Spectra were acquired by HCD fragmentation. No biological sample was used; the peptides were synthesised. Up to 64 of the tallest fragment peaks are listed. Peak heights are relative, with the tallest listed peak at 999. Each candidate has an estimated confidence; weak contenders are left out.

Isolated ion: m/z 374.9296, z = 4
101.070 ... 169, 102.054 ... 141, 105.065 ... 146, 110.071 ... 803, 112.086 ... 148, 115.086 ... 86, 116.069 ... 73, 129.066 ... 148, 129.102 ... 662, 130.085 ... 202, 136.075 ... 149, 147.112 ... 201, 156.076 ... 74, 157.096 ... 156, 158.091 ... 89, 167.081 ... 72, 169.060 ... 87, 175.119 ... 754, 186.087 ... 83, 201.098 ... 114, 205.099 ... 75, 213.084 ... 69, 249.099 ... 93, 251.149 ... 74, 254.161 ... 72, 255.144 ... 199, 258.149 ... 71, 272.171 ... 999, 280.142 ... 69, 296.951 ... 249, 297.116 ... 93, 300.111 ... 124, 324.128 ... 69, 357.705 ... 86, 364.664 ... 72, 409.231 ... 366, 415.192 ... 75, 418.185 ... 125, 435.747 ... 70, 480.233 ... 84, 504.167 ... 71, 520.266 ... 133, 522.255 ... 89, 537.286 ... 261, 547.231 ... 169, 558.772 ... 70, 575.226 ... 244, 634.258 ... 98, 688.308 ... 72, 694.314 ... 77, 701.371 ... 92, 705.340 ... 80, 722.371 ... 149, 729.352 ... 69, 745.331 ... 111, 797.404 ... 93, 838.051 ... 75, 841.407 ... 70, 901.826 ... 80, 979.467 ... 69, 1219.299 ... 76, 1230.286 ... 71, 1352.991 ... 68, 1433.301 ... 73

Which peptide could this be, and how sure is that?
SC[+57.0215]REELGQQHPR
Assignment confidence: 99%

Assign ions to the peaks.
y1 = 175.119, y2 = 272.171, y3 = 409.231, y4 = 537.286, y6 = 722.371, y11^2+ = 705.340, y1-NH3 = 158.091, y2-H2O = 254.161, y2-NH3 = 255.144, y4-NH3 = 520.266, int. REE = 415.192, int. C[+57.0215]REE = 575.226, immonium Q = 101.070, immonium E = 102.054, immonium H = 110.071, immonium R-NH3 = 112.086

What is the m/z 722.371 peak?
m/z 722.371 is assigned as y6, that is, the last 6 residues (GQQHPR), charge 1+.